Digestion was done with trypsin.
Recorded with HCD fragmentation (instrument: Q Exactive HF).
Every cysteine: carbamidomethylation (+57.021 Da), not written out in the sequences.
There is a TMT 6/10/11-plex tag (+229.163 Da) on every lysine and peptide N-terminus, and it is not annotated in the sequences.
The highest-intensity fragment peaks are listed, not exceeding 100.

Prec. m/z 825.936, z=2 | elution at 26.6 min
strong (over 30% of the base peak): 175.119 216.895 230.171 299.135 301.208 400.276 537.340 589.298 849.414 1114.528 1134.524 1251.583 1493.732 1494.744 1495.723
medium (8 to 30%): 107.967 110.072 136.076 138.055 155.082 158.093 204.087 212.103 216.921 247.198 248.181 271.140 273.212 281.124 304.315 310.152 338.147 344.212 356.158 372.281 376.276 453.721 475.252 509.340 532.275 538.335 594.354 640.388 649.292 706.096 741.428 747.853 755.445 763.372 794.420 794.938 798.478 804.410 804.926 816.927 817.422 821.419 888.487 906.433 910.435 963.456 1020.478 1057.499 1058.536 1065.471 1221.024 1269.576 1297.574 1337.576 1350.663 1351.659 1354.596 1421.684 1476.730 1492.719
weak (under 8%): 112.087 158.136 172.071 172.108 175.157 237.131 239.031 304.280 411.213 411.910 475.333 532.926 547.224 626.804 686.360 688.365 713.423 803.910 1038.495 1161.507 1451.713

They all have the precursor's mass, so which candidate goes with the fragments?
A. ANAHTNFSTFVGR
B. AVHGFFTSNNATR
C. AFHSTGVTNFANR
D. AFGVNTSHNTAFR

B; AVHGFFTSNNATR.

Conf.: very high, 99%
Assigned peaks: 110.072 imm. H, 112.087 imm. R-NH3, 158.093 y1-NH3, 175.119 y1, 230.171 whole tag, 273.212 a1, 301.208 b1, 372.281 a2, 400.276 b2, 509.340 a3, 537.340 b3, 594.354 b4, 688.365 b11++, 741.428 b5, 763.372 y7, 816.927 p-H2O++, 817.422 p-NH3++, 888.487 b6, 910.435 y8, 1057.499 y9, 1114.528 y10, 1251.583 y11, 1350.663 y12, 1351.659 y12 iso1, 1476.730 b12